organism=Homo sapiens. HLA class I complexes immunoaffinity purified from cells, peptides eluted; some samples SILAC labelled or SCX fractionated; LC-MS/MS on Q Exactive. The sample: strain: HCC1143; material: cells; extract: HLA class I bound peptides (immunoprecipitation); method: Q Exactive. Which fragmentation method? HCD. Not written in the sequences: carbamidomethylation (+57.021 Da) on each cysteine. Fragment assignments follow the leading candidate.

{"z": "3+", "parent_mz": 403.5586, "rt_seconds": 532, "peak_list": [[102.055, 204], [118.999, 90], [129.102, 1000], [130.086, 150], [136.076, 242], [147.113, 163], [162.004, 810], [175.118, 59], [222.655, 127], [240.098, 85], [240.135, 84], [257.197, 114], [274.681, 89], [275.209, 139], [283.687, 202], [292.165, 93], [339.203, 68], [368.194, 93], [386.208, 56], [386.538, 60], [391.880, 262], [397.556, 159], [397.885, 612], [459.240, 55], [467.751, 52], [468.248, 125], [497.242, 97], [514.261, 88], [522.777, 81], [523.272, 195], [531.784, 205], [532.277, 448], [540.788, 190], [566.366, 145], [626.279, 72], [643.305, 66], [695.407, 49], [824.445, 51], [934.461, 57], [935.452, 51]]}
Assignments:
| m/z | ion |
|---|---|
| 147.11 | y1 +K |
| 275.21 | y2 +K |
| 566.37 | y4 +YK |
| 283.69 | y4²⁺ |
| 695.41 | y5 +E |
| 824.45 | y6 +E |
| 540.79 | y8²⁺ +QQ |
| 514.26 | b4 |
| 643.31 | b5 +E |
| 934.46 | b7 +YK |
| 531.78 | b8²⁺ +K |
| 129.10 | y1-H2O |
| 130.09 | y1-NH3 |
| 257.20 | y2-H2O |
| 339.20 | y5-H2O²⁺ |
| 467.75 | y7-H2O²⁺ |
| 468.25 | y7-NH3²⁺ |
| 532.28 | y8-NH3²⁺ |
| 240.14 | b2-NH3 |
| 368.19 | b3-NH3 |
| 497.24 | b4-NH3 |
| 626.28 | b5-NH3 |
| 522.78 | b8-H2O²⁺ |
| 523.27 | b8-NH3²⁺ |
| 397.56 | p-H2O³⁺ |
| 397.89 | p-NH3³⁺ |
| 292.17 | int. YK |
| 102.06 | Imm-E |
| 136.08 | Imm-Y |
Sequence: KQQEEYKKK (prob. 99%)
Elemental formula: C53H89N15O17
Calculated mass: 1207.6561 Da
Explained intensity: 75%
Bond coverage: 6 of 8
Protein match: Ubiquitin-like modifier-activating enzyme 5 (UBA5, Q9GZZ9)
Location: 310-318
Neutral mass: 1207.654 Da
Order taken from the database: Y6-K7